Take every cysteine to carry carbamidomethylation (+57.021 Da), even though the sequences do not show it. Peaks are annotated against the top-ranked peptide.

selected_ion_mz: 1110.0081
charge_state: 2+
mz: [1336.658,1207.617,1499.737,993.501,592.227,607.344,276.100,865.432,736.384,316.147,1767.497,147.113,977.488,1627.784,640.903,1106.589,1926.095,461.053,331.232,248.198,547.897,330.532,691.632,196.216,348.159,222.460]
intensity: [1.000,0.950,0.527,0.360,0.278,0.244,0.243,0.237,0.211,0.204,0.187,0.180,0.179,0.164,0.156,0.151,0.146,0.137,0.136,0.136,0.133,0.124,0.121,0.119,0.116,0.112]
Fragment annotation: 147.113 = y1 +K | 331.232 = y3 +AL | 607.344 = y5 +LM[Dioxidation] | 736.384 = y6 +E | 865.432 = y7 +E | 993.501 = y8 +Q | 1106.589 = y9 +L | 1207.617 = y10 +T | 1336.658 = y11 +E | 1499.737 = y12 +Y | 1627.784 = y13 +Q | 316.147 = b3 +SDL | 592.227 = b5 +EM[Oxidation] | 276.100 = internal-M[Oxidation]Q | 348.159 = internal-LM[Dioxidation]A
Peptide: SDLEM[Oxidation]QYETLQEELM[Dioxidation]ALK (90%)
Modifications: oxidation on M5 and dioxidation on M15; Chemical formula: C93H151N21O37S2; Bond coverage: 12 of 17; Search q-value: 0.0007; Protein's organism: Homo sapiens; Measured neutral mass: 2218.002 Da

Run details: Sample source (organism): Caenorhabditis elegans. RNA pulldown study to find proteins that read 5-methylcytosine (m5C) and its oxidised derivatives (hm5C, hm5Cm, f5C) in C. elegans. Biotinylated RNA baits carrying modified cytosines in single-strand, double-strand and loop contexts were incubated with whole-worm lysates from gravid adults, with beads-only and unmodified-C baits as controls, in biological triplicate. The sample: material: whole worm lysate, RNA bait pulldown; time: gravid adult; medium: NGM plates with E. coli HB101. Protease for the digest: trypsin. Tandem mass spectra were obtained on Q Exactive. Fragments with a clear isotope pattern were recalculated as singly charged ions.